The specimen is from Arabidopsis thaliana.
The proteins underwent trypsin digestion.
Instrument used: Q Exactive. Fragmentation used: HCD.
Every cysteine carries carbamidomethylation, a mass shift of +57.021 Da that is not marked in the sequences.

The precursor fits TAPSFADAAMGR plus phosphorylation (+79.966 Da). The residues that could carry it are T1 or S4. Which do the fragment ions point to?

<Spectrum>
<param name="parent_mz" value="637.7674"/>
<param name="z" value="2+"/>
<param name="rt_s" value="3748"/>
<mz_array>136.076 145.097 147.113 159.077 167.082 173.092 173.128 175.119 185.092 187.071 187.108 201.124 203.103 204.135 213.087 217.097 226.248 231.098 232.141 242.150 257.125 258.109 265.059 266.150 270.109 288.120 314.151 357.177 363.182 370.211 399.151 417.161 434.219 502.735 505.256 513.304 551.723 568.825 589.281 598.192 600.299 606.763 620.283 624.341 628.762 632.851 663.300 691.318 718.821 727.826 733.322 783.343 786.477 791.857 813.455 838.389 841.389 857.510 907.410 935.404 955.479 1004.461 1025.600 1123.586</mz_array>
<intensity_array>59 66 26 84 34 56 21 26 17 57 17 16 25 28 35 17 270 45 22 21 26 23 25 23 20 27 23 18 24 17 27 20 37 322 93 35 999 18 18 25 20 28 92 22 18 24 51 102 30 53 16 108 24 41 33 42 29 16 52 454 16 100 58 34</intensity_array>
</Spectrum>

The site is S4, that is, TAPS[Phospho]FADAAMGR. The ion evidence from b2 at 173.092 and y10++ at 551.723 matches a modified S4 and not a modification on T1.

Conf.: 99%
Peak identities:
mz,ion
145.10,a2
159.08,int AD-CO
173.09,b2
175.12,y1
187.07,int AD
232.14,y2
242.15,a3
258.11,int ADA
265.06,int PS[Phospho]
363.18,y3
434.22,y4
502.74,y10-H3PO4++
505.26,y5
551.72,y10++
598.19,int PS[Phospho]FAD
620.28,y6
628.76,precursor-H2O++
691.32,y7
838.39,y8
907.41,y9-H3PO4
1004.46,y10-H3PO4